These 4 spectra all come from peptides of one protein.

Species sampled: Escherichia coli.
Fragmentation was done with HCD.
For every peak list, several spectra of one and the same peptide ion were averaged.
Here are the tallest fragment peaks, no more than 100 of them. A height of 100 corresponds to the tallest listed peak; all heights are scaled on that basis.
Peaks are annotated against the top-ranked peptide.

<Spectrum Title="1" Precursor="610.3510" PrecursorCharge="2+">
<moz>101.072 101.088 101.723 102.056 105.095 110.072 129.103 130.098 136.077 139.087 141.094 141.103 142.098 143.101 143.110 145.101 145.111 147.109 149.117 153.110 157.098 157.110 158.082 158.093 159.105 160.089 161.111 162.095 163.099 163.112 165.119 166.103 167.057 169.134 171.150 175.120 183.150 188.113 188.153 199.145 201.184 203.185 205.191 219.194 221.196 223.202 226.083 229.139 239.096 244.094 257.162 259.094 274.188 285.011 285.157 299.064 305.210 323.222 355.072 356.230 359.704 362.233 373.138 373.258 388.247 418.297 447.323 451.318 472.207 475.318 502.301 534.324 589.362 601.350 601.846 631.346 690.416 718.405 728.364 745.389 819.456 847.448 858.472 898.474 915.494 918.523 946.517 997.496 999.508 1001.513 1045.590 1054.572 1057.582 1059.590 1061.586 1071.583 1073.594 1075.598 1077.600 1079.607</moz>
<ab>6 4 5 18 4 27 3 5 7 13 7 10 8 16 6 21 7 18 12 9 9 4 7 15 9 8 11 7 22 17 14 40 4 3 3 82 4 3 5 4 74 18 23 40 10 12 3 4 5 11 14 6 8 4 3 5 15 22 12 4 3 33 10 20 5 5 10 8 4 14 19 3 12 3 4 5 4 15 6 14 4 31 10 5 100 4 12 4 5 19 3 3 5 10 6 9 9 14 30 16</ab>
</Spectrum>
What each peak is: 175.120: y1 | 274.188: y2 | 373.258: y3 | 502.301: y4 | 631.346: y5 | 745.389: y6 | 858.472: y7 | 362.233: b1 | 475.318: b2 | 589.362: b3 | 718.405: b4 | 847.448: b5 | 946.517: b6 | 1045.590: b7 | 157.110: y1-H2O | 158.093: y1-NH3 | 257.162: y2-NH3 | 356.230: y3-NH3 | 728.364: y6-NH3 | 447.323: a2 | 690.416: a4 | 819.456: a5 | 918.523: a6 | 601.350: prec-H2O²⁺ | 601.846: prec-NH3²⁺ | 373.138: internal-NEE | 472.207: internal-NEEV | 102.056: immonium E | 305.210: whole tag
Candidate: (itraq8)-GINEEVVR - 0.99

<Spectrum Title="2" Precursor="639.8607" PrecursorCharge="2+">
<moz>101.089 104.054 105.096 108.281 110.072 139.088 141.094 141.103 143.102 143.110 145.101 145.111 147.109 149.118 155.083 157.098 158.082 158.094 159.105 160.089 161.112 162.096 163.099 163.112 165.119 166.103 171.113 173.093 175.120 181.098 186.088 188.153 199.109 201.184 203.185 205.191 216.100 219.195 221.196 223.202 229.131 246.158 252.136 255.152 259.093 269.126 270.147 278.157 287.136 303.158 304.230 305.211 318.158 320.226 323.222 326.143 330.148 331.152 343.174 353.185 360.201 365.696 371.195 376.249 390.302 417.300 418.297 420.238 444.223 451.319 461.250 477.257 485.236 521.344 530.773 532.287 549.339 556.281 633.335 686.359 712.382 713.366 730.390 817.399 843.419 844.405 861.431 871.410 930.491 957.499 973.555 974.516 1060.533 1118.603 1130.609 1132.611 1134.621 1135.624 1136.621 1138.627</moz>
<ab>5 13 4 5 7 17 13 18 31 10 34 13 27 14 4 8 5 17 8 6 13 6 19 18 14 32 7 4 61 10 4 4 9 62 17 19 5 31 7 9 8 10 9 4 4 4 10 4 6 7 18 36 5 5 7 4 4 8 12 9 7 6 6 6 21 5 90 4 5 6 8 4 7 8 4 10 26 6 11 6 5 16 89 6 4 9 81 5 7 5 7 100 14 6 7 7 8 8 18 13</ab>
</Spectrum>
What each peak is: 175.120: y1 | 246.158: y2 | 360.201: y3 | 461.250: y4 | 532.287: y5 | 633.335: y6 | 730.390: y7 | 365.696: y7²⁺ | 861.431: y8 | 418.297: b1 | 549.339: b2 | 158.094: y1-NH3 | 229.131: y2-NH3 | 343.174: y3-NH3 | 444.223: y4-NH3 | 712.382: y7-H2O | 713.366: y7-NH3 | 843.419: y8-H2O | 844.405: y8-NH3 | 390.302: a1 | 521.344: a2 | 252.136: internal-PTA-H2O | 269.126: internal-ATN-H2O | 270.147: internal-PTA | 287.136: internal-ATN | 330.148: internal-MPT | 371.195: internal-PTAT | 485.236: internal-PTATN | 556.281: internal-PTATNA | 104.054: immonium M | 305.211: whole tag
Candidate: (itraq8)-IMPTATNAR - 0.99

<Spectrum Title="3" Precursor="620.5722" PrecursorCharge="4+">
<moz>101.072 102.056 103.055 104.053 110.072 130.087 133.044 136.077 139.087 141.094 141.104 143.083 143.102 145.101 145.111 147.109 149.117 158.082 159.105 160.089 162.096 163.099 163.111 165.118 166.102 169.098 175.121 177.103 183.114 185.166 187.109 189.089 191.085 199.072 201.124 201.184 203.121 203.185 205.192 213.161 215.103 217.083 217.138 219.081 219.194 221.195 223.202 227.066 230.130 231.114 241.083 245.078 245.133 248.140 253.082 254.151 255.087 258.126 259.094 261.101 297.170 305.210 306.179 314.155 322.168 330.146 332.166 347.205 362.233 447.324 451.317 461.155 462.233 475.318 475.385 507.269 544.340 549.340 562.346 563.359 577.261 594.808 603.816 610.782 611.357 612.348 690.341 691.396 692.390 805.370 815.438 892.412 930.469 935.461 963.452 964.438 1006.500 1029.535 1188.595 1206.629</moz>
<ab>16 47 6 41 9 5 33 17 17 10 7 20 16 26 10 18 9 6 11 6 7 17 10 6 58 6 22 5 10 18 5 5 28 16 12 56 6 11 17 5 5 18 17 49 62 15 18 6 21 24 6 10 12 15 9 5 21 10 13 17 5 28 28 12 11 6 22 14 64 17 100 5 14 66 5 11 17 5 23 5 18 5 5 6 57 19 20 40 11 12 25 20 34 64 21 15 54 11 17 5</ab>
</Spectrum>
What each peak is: 451.317: y1 | 611.357: y2 | 306.179: y2²⁺ | 815.438: y4 | 930.469: y5 | 1029.535: y6 | 362.233: b1 | 475.318: b2 | 562.346: b3 | 691.396: b4 | 935.461: b6 | 1006.500: b7 | 1206.629: b9 | 544.340: b3-H2O | 1188.595: b9-H2O | 447.324: a2 | 314.155: internal-ISM-H2O | 332.166: internal-ISM | 461.155: internal-SEED | 102.056: immonium E | 104.053: immonium M | 133.044: immonium C(cam) | 305.210: whole tag | 563.359: b3 M+1 | 692.390: b4 M+1
Candidate: (itraq8)-GISEEDAISMIVN(deam)GFC(cam)K(itraq8) - 0.99

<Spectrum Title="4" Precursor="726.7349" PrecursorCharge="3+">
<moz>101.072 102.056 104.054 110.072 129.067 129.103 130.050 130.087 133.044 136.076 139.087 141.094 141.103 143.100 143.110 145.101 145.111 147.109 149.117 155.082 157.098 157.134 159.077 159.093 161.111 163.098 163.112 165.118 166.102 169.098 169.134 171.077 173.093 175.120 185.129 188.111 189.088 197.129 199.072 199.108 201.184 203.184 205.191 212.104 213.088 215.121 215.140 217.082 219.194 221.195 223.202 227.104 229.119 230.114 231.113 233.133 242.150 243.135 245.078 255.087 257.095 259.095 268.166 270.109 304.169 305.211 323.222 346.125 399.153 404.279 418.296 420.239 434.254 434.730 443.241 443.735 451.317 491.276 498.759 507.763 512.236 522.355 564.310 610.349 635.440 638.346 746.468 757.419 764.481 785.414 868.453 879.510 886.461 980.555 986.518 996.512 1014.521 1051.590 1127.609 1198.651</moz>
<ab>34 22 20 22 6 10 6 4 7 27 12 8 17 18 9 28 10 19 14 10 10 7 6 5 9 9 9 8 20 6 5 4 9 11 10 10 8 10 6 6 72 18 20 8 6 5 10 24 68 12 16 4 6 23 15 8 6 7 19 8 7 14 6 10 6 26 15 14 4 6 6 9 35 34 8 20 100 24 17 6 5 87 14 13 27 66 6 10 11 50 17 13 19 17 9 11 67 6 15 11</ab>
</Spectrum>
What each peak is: 451.317: y1 | 522.355: y2 | 635.440: y3 | 764.481: y4 | 879.510: y5 | 980.555: y6 | 1051.590: y7 | 434.254: b1 | 491.276: b2 | 638.346: b3 | 785.414: b4 | 886.461: b5 | 1014.521: b6 | 1127.609: b7 | 1198.651: b8 | 746.468: y4-H2O | 868.453: b5-H2O | 996.512: b6-H2O | 610.349: a3 | 757.419: a4 | 986.518: a6 | 346.125: internal-TDE | 101.072: immonium Q | 102.056: immonium E | 305.211: whole tag
Candidate: (itraq8)-EGFFTQLATDELAK(itraq8) - 0.99

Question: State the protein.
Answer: Iron-sulfur cluster assembly protein SufB (sufB, P77522).

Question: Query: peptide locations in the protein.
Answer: EGFFTQLATDELAK (23-36), GINEEVVR (37-44), IMPTATNAR (392-400), GISEEDAISMIVNGFCK (452-468).

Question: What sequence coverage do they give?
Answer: 48 out of 495 residues (10%).